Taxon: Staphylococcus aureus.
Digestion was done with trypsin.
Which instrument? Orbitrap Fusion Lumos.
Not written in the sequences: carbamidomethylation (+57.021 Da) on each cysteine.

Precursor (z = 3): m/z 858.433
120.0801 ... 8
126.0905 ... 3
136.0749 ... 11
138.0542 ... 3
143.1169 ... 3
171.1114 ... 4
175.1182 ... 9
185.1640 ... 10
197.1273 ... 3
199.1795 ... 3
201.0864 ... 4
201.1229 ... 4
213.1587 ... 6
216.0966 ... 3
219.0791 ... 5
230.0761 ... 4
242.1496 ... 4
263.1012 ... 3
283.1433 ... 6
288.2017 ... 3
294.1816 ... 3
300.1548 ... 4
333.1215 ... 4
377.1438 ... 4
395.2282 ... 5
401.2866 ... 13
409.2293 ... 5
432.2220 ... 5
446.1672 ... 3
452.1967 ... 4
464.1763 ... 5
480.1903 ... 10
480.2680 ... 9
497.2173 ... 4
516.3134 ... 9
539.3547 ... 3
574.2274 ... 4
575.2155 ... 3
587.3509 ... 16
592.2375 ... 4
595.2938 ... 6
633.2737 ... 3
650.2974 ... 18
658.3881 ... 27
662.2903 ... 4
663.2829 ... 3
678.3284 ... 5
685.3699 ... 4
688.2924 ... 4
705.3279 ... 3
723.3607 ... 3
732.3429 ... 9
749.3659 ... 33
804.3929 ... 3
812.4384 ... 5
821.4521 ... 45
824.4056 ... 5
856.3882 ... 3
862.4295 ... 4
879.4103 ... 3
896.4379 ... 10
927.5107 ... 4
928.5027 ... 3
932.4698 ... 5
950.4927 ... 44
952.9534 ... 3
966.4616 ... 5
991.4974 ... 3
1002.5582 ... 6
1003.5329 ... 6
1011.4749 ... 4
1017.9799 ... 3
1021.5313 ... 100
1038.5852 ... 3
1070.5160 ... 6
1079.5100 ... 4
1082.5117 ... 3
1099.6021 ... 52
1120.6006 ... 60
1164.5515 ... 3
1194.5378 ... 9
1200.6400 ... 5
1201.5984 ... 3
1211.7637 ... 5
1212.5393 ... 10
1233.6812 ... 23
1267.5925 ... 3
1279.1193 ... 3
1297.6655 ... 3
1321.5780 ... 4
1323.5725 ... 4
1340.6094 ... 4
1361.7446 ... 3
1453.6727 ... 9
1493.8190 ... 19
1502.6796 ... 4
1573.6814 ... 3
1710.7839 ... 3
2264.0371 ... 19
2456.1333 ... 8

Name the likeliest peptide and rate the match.
#1 AM(+15.99)NFK(+42.01)VFDNSQLVAEYAADIIR [98%]

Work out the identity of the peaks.
m/z 175.1182: y1
m/z 288.2017: y2
m/z 401.2866: y3
m/z 516.3134: y4
m/z 587.3509: y5
m/z 294.1816: y5^2+
m/z 658.3881: y6
m/z 821.4521: y7
m/z 950.4927: y8
m/z 1021.5313: y9
m/z 1120.6006: y10
m/z 1233.6812: y11
m/z 1361.7446: y12
m/z 219.0791: b2
m/z 333.1215: b3
m/z 480.1903: b4
m/z 650.2974: b5
m/z 749.3659: b6
m/z 896.4379: b7
m/z 1212.5393: b10
m/z 1340.6094: b11
m/z 1453.6727: b12
m/z 1003.5329: y9-H2O
m/z 633.2737: b5-NH3
m/z 685.3699: b6-CH4SO
m/z 732.3429: b6-NH3
m/z 879.4103: b7-NH3
m/z 1194.5378: b10-H2O
m/z 1323.5725: b11-NH3
m/z 662.2903: b11-NH3^2+
m/z 452.1967: a4
m/z 171.1114: int. VA
m/z 201.0864: int. AE
m/z 216.0966: int. SQ
m/z 230.0761: int. DN
m/z 242.1496: int. QL
m/z 263.1012: int. FD
m/z 300.1548: int. VAE
m/z 377.1438: int. FDN
m/z 432.2220: int. NFK(+42.01)
m/z 464.1763: int. FDNS
m/z 120.0801: imm. F
m/z 126.0905: imm. K(ac)-NH3
m/z 136.0749: imm. Y
m/z 143.1169: imm. K(ac)
Probable second peptide in the scan: VLNDDFGLVEGLMTTIHAYTGDQNTQDAPHR/4 at m/z 857.91, with b2 213.1587, y3 409.2293, y4 480.2680, y5 595.2938, y7 824.4056, y22 2456.1333